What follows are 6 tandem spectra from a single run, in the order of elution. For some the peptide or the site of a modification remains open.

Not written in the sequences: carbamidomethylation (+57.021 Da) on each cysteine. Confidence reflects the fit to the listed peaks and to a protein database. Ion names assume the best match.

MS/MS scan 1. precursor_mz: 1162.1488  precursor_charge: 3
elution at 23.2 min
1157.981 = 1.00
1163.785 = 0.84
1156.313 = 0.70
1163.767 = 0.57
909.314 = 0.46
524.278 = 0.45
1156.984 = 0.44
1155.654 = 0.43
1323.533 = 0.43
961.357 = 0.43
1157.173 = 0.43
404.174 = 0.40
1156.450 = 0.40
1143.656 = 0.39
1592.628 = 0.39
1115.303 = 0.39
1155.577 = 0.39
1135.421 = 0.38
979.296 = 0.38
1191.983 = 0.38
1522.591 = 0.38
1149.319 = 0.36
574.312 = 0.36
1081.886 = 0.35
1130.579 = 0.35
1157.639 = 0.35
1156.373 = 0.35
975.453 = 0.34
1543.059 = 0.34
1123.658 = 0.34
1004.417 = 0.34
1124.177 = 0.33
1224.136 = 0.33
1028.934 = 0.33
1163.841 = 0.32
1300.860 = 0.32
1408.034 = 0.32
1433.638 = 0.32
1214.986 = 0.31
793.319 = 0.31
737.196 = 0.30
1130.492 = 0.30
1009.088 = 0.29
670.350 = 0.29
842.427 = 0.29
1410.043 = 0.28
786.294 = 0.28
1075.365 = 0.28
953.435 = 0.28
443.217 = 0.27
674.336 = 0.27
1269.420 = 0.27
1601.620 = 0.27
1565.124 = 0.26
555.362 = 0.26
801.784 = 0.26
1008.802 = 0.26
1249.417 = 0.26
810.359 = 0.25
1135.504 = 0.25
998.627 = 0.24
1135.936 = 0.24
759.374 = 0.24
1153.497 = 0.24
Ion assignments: 801.784 y13^2 | 909.314 y16^2 | 1408.034 y28^2 | 1565.124 y31^2 | 443.217 b5 | 670.350 b7 | 524.278 b6-H2O | 1156.450 precursor-NH3^3
Leading candidate: NAVASVQNGPGGGPSSSSIGSASKS[Phospho]DES[Phospho]STEETDK (5%) / NAVASVQNGPGGGPSSSSIGSASKSDES[Phospho]S[Phospho]TEETDK (5%) / NAVASVQNGPGGGPSSSSIGSASKS[Phospho]DESS[Phospho]TEETDK (5%) / NAVASVQNGPGGGPSSSSIGSAS[Phospho]KSDES[Phospho]STEETDK (5%) / something else (80%)
Too few site-determining ions to place the modification firmly.

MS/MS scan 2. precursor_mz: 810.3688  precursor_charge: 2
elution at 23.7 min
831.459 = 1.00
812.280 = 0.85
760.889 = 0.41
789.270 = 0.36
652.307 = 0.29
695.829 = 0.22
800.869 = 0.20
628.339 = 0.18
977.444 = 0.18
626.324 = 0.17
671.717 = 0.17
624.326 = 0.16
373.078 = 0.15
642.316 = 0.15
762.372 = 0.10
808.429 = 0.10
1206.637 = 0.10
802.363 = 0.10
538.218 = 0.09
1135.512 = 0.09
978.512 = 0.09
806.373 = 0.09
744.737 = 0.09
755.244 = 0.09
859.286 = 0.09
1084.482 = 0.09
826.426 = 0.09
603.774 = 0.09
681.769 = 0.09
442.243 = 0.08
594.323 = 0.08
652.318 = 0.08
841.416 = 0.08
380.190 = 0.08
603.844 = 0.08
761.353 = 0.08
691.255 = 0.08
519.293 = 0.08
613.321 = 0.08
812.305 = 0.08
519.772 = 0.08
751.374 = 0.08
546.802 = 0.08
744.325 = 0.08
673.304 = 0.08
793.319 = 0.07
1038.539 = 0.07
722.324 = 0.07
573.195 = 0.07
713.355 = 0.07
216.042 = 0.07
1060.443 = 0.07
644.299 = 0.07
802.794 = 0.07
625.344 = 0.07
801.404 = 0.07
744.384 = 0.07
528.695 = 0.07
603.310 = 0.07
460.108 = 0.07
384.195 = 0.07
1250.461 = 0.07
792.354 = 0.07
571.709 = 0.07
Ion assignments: 831.459 y8 | 624.326 y12^2 | 373.078 b2 | 460.108 b3 | 573.195 b4 | 789.270 b6 | 216.042 a1
Leading candidate: Y[Phospho]ESLTDPSKLDSGK (90%)
PTMs: phosphorylation on Y1
Explained intensity: 22%
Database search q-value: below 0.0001

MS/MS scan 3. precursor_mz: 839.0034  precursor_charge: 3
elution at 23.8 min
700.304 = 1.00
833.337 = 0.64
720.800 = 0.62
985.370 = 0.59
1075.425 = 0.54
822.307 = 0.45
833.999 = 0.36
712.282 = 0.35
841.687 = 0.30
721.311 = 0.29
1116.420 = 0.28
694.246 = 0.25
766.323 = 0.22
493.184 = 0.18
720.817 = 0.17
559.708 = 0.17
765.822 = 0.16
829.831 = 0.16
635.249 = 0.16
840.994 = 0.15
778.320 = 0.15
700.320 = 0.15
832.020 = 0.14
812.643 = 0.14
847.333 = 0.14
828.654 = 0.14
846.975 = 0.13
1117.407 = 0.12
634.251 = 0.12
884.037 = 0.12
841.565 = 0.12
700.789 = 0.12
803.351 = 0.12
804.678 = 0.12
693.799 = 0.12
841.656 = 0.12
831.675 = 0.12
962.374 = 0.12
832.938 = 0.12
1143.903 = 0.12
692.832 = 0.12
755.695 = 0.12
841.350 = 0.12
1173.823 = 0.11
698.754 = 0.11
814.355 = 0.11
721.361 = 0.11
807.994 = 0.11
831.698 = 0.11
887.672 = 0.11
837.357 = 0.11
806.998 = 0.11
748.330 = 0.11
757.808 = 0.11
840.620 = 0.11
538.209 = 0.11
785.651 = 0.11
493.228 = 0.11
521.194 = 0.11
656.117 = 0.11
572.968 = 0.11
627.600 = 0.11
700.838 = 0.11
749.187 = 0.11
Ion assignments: 694.246 y5 | 822.307 y6 | 985.370 y7 | 493.184 y7^2 | 1116.420 y8 | 720.800 y11^2 | 847.333 b7 | 1075.425 b9 | 538.209 b9^2 | 700.304 b12^2 | 765.822 b13^2 | 712.282 y11-NH3^2 | 635.249 b11-NH3^2 | 833.337 precursor-NH3^3 | 766.323 b13^2 M+1
Leading candidate: Y[Phospho]RTTSSANNPNLMYQDECDR (85%) / something else (15%)
PTMs: phosphorylation on Y1
Explained intensity: 46%
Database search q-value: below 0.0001
Organism: Homo sapiens

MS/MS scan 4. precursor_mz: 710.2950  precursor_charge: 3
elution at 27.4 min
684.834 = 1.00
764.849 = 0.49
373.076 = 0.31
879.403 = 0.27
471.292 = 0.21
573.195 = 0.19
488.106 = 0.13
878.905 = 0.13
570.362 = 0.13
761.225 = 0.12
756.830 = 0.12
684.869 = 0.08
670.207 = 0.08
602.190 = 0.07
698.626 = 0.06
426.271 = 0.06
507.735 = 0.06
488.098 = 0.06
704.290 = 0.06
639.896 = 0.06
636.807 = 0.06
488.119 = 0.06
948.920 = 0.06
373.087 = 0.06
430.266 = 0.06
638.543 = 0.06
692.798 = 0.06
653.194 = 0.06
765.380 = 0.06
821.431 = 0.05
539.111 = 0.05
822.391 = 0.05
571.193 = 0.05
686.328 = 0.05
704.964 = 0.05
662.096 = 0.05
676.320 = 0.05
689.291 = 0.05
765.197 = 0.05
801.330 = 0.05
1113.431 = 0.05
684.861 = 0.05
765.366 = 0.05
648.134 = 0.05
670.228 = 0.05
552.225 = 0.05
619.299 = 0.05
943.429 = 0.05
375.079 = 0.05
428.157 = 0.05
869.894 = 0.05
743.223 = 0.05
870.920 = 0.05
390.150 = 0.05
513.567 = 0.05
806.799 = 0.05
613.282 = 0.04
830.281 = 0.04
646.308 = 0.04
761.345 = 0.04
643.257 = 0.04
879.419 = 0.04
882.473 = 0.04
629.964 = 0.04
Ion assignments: 471.292 y4 | 570.362 y5 | 684.834 y12^2 | 764.849 y13^2 | 878.905 y15^2 | 943.429 y16^2 | 373.076 b2 | 488.106 b3 | 761.225 b5 | 882.473 y8-CH4SO | 676.320 y12-NH3^2 | 869.894 y15-H2O^2 | 743.223 b5-H2O | 704.290 precursor-H2O^3
Leading candidate: Y[Phospho]EDICPSTHNM[Oxidation]DVPNIK (90%)
PTMs: phosphorylation on Y1 and oxidation on M11
Explained intensity: 48%
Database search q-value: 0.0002

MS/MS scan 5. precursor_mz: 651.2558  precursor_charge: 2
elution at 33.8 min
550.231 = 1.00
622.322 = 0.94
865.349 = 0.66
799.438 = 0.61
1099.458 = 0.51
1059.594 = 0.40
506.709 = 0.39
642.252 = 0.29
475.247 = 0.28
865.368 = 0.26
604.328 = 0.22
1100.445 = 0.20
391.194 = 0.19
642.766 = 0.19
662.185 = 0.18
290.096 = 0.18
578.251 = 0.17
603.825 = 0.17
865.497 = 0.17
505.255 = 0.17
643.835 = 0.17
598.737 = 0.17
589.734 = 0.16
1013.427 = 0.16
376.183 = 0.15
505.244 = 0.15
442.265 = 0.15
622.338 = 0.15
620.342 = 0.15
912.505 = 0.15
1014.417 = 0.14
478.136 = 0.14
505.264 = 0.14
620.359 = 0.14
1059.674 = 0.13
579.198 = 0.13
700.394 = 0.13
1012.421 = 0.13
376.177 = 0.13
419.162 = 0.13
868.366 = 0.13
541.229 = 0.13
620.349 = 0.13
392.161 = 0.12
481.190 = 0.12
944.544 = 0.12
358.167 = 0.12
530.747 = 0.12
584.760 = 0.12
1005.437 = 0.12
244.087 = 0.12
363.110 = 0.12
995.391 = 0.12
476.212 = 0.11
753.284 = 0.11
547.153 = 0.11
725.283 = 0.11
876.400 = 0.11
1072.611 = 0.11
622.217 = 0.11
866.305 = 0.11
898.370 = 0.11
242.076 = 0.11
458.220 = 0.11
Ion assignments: 376.183 y3 | 475.247 y4 | 622.322 y5 | 865.349 y6 | 1012.421 y7 | 506.709 y7^2 | 1099.458 y8 | 550.231 y8^2 | 290.096 b3 | 358.167 y3-H2O | 458.220 y4-NH3 | 995.391 y7-NH3 | 541.229 y8-H2O^2 | 598.737 y9-H2O^2 | 419.162 b4-H2O | 662.185 b5-H2O | 642.252 precursor-H2O^2 | 476.212 int(FVDN) | 478.136 int(SFY[Phospho]) | 1013.427 y7 M+1
Leading candidate: SDSFY[Phospho]FVDNK (99%)
PTMs: phosphorylation on Y5
Explained intensity: 46%
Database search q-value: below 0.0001
Organism: Homo sapiens

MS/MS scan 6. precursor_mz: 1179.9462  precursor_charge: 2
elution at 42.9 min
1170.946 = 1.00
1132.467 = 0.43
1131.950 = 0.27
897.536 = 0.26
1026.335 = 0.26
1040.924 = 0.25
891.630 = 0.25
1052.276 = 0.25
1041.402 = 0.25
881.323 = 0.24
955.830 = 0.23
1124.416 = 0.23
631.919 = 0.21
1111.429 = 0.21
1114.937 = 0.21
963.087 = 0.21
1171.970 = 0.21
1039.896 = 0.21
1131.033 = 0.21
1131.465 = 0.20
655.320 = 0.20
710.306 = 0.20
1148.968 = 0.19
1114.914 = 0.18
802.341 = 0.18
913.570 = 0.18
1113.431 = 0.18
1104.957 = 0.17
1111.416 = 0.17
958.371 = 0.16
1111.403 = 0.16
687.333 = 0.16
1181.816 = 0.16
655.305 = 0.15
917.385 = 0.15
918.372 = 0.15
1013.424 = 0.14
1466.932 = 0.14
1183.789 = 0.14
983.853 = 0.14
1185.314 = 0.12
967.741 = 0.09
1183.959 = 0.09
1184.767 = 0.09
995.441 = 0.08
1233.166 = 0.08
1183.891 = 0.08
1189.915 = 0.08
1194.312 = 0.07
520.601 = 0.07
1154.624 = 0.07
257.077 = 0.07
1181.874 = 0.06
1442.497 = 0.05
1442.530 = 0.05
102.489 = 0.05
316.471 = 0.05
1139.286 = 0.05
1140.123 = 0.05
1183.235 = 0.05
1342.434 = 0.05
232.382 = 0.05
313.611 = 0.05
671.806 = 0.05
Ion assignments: 655.305 y6 | 802.341 y7 | 917.385 y8 | 1111.416 b9 | 1442.530 b12 | 881.323 b15^2 | 1039.896 b18^2 | 1113.431 b19^2 | 1013.424 b9-H3PO4 | 1170.946 precursor-H2O^2
Leading candidate: VEAKEES[Phospho]EESDEDM[Oxidation]GFGLFD (75%) / VEAKEESEES[Phospho]DEDM[Oxidation]GFGLFD (15%)
Too few site-determining ions to place the modification firmly.

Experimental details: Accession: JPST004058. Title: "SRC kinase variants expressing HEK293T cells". Taxonomy: Homo sapiens. HEK293T cells expressing GFP-fused SRC kinase domain variants were compared with GFP-only control cells. Phosphopeptides were enriched and analysed by phosphoproteomics to study the effects of the variants. Experimental condition: strain: HEK293T; material: cell lysate; extract: TiO2 phosphopeptide enrichment. Digestion of the proteins employed trypsin.